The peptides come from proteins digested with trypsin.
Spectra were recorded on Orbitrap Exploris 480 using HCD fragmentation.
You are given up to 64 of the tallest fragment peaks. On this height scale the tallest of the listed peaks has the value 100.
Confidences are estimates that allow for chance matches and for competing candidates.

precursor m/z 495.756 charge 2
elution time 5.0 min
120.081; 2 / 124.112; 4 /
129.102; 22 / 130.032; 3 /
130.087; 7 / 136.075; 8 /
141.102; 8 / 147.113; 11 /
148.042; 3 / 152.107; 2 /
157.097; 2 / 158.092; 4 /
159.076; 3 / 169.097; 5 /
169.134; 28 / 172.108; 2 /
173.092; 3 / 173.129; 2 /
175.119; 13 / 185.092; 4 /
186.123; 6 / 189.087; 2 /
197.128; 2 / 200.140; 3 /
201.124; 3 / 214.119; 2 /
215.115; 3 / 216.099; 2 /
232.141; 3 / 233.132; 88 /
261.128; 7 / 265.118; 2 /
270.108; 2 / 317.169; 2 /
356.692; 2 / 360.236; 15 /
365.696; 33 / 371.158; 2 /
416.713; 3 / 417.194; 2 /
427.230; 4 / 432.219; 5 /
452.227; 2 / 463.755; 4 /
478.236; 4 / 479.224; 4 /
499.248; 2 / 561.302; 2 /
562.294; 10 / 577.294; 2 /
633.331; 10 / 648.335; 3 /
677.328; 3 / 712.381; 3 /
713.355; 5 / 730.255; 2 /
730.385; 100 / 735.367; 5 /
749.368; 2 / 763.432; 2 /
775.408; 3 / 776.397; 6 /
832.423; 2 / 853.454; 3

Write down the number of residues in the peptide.
It has 9 residues.

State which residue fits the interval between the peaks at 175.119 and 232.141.
Measured gap 57.022 versus residue mass 57.021: a match to glycine (G).

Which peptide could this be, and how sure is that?
M(ox)IPASDKGR (prob. 99%)

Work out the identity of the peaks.
y_1+ = 175.12, y_2+ = 232.14, y_3+ = 360.24, y_5+ = 562.29, y_6+ = 633.33, y_6++ = 317.17, y_7+ = 730.39, y_7++ = 365.70, b_2+ = 261.13, y_1-NH3+ = 158.09, y_2-NH3+ = 215.12, y_7-H2O+ = 712.38, y_7-NH3+ = 713.36, y_7-H2O++ = 356.69, b_2-CH4SO+ = 197.13, a_2+ = 233.13, p-CH4SO++ = 463.76, int PA-CO = 141.10, int AS = 159.08, int PA = 169.10, int KG = 186.12, int PASD = 371.16, int PASDK = 499.25

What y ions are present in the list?
y1, y2, y3, y5, y6 and y7.

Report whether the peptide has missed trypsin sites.
1 skipped, after K7.